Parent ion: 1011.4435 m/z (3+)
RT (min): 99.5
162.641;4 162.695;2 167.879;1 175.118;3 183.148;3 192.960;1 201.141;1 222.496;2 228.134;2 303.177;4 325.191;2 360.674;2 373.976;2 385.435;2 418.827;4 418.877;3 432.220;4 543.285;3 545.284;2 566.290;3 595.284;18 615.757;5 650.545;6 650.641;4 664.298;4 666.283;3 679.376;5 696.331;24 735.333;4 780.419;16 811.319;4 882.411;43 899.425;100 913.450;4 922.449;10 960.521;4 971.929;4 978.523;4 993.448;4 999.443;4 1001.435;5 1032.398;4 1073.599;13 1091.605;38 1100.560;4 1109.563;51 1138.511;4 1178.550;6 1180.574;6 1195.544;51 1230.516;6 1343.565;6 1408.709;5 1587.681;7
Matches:
1. LNWDDRSNNDLEDSYGQQWTYEQR | 0.99
Chemical formula: C129H182N38O48 | Monoisotopic mass: 3031.2969 Da | Share of listed intensity explained: 33% | Cleavages seen: 11 of 23 | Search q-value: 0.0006 | Neutral mass: 3031.309 Da | Stretches of unproven order: L1-N2, W3-N8, N9-D10, L11-D13, S14-Y15, G16-Q18
Ion assignments: 175.12 y(1), 228.13 b(2), 303.18 y(2), 432.22 y(3), 595.28 y(4), 615.76 b(10)(2+), 696.33 y(5), 882.41 y(6), 993.45 y(7)-NH3, 1001.44 b(8), 1195.54 y(9), 1230.52 b(10), 1587.68 b(13)

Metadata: Species sampled: Carassius carassius. The sample: material: brain; extract: phosphopeptides (TiO2 enrichment). Cleaved with trypsin. The experiment used Q Exactive as its mass spectrometer.